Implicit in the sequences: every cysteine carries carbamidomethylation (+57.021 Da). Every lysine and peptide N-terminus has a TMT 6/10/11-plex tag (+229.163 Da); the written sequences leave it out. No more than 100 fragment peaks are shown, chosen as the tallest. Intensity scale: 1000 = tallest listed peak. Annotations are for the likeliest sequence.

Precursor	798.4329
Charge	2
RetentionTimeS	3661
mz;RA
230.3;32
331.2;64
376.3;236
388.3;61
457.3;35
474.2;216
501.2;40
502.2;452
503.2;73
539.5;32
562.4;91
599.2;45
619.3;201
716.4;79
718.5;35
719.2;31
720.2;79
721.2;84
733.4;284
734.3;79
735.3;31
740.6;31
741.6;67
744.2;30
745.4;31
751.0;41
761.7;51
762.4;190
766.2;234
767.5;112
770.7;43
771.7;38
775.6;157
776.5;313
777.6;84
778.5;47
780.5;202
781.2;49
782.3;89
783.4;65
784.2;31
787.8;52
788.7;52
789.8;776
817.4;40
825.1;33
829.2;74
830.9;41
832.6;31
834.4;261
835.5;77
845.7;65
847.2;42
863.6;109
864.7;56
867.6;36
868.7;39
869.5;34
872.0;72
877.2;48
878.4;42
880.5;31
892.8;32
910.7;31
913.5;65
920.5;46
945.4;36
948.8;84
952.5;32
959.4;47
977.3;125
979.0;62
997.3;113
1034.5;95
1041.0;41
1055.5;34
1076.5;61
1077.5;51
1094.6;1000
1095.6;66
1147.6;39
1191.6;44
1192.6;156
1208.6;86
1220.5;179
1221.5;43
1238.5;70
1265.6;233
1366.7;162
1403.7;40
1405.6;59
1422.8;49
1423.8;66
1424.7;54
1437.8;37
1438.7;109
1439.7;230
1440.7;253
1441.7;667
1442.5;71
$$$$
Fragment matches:
y1 +K	376.3
y2 +W	562.4
y3 +G	619.3
y4 +N	733.4
y5 +T	834.4
y7 +PY	1094.6
y8 +N	1208.6
y9 +G	1265.6
b1 +T	331.2
b2 +G	388.3
b3 +N	502.2
b4 +P	599.2
b5 +Y	762.4
b7 +TN	977.3
b8 +G	1034.5
b9 +W	1220.5
y4-NH3	716.4
y5-NH3	817.4
y7-H2O	1076.5
y8-NH3	1191.6
b5-NH3	745.4
b7-H2O	959.4
a3	474.2
a9	1192.6
precursor-H2O^2+	789.8
b3 isotope	503.2
y4 isotope	734.3
y7 isotope	1095.6
b9 isotope	1221.5
First choice: TGNPYTNGWK
How sure: 99%
Modified residues: only the fixed ones
Formula: C67[13C]8H112N16[15N]2O20
Monoisotopic mass: 1594.8509 Da
Share of listed intensity explained: 49%
Cleavages seen: 9 of 9
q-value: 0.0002
From protein: RNA binding protein fox-1 homolog 3 (RBFOX3, A6NFN3)
Location: 183-192
Protein's organism: Homo sapiens
Precursor neutral mass: 1594.851 Da

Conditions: The sample material stems from Homo sapiens. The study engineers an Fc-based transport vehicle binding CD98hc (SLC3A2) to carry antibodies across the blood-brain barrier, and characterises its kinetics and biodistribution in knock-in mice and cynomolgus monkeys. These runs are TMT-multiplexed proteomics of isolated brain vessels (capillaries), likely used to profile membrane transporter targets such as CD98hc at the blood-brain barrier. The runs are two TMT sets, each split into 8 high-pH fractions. Protein cleavage by trypsin. Measured on Orbitrap Fusion (CID). Fragment tolerance: 0.5 m/z.